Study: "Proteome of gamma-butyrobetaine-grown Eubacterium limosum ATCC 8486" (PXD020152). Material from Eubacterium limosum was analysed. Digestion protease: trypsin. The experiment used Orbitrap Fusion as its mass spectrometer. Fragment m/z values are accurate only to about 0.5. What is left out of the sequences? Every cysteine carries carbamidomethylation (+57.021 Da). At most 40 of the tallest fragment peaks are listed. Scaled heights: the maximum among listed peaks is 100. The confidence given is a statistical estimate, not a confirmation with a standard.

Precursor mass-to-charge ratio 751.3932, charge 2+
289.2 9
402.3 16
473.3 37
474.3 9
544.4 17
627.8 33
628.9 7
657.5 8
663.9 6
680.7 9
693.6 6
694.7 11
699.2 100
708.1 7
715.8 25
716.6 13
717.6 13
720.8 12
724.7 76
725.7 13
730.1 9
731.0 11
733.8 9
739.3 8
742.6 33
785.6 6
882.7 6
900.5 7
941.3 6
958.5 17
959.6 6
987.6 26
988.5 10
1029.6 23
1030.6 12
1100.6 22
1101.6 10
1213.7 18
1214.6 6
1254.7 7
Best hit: AAMQLSDQLAALNR
Estimated probability: 0.99
Elemental formula: C62H108N20O21S
Theoretical neutral mass: 1500.7719 Da
Precursor mass error: -0.0 ppm
Bond coverage: 8 of 13
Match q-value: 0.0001
Precursor neutral mass: 1500.772 Da
Fragment assignments:
289.2 9 y2
402.3 16 y3 or b4
473.3 37 y4
474.3 9 y4 M+1
544.4 17 y5
627.8 33 ?
628.9 7 ?
657.5 8 y6
663.9 6 ?
680.7 9 y12^2+
693.6 6 ?
694.7 11 ?
699.2 100 ?
708.1 7 ?
715.8 25 ?
716.6 13 ?
717.6 13 ?
720.8 12 ?
724.7 76 ?
725.7 13 ?
730.1 9 ?
731.0 11 ?
733.8 9 ?
739.3 8 ?
742.6 33 precursor-H2O^2+
785.6 6 y7
882.7 6 y8-H2O
900.5 7 y8
941.3 6 ?
958.5 17 b9
959.6 6 b9 M+1
987.6 26 y9
988.5 10 y9 M+1
1029.6 23 b10
1030.6 12 b10 M+1
1100.6 22 b11 or y10
1101.6 10 ?
1213.7 18 b12
1214.6 6 b12 M+1
1254.7 7 ?